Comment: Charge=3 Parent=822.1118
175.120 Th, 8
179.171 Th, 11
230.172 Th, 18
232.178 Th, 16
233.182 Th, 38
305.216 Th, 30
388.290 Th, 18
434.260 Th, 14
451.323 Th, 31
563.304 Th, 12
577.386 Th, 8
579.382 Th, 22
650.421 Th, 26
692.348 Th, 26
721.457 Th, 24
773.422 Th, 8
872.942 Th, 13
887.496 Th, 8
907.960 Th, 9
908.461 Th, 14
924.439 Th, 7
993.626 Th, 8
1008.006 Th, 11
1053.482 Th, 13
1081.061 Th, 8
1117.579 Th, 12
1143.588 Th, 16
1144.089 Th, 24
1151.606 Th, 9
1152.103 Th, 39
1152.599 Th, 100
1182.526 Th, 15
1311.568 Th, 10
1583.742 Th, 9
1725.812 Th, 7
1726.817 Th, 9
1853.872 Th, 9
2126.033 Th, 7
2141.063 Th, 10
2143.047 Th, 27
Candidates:
- [TMTpro]-EEEMTEEEK[TMTpro]AAQK[TMTpro] - almost certain
Mods: a TMTpro tag on the N-terminus, a TMTpro tag on K9 and a TMTpro tag on K13
Calculated mass: 2463.2985 Da
Backbone bonds with an ion: 11 of 12
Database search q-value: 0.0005
From protein: Transcription elongation regulator 1 (Tcerg1, Q8CGF7)
Residues: 510-522
Protein's organism: Mus musculus
Order not fixed by the main ion series: M4-T5
Fragment assignments: {"305.216": "whole tag", "434.260": "b(1)", "451.323": "y(1)", "563.304": "b(2)", "577.386": "y(5)++", "579.382": "y(2)", "650.421": "y(3)", "692.348": "b(3)", "721.457": "y(4)", "907.960": "b(10)++", "908.461": "b(10)++ M+1", "924.439": "b(5)", "1053.482": "b(6)", "1182.526": "b(7)", "1311.568": "b(8)"}

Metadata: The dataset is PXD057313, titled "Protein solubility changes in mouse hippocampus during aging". Derived from Mus musculus. Experimental condition: run type: fraction series; material: hippocampus; fraction: 20. Peptides were generated by digestion with trypsin. MS/MS on Orbitrap Exploris 480, fragmentation by HCD.